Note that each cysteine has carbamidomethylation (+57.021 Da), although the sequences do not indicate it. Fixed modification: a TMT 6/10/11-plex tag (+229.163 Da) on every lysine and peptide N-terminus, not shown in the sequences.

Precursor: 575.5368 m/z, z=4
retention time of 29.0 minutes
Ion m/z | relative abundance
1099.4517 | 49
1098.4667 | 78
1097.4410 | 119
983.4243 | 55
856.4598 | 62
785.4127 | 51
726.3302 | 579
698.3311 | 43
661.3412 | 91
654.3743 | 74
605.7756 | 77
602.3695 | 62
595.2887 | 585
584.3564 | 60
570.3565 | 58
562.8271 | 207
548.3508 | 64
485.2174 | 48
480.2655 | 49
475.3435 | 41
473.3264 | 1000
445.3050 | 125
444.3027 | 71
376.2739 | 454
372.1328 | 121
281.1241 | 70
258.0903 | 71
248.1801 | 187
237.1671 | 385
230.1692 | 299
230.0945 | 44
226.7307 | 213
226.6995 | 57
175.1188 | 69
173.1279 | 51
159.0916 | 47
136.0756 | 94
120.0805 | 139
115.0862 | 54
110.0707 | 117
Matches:
1. SYDMPCNIESASLEPK (confidence 0.99)
Formula: C93[13C]8H161N21[15N]2O33S2; Monoisotopic mass: 2298.1278 Da; Bond coverage: 6 of 15; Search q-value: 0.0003; Observed mass: 2298.118 Da; Residues whose order the peaks leave open: S1-Y2, P5-L13
What each peak is: Y immonium = 136.0756, internal-PC-CO = 230.0945, cleaved tag = 230.1692, y2^2 = 237.1671, internal-PC = 258.0903, internal-PCN = 372.1328, y1 = 376.2739, y2 = 473.3264, b2 = 480.2655, internal-PCNI = 485.2174, y3-H2O = 584.3564, b3 = 595.2887, y3 = 602.3695, a4 = 698.3311, b4 = 726.3302

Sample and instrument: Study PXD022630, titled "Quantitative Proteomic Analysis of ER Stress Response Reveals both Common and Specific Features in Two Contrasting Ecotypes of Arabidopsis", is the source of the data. Organism of origin: Arabidopsis thaliana. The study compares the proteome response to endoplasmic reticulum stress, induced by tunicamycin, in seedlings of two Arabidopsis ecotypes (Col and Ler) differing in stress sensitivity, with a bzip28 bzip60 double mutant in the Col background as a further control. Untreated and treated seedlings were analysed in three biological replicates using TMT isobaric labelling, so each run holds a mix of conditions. Sample details: material: whole seedlings. The peptides come from proteins digested with trypsin. Mass spectrometer: Q Exactive. Fragmentation method: HCD.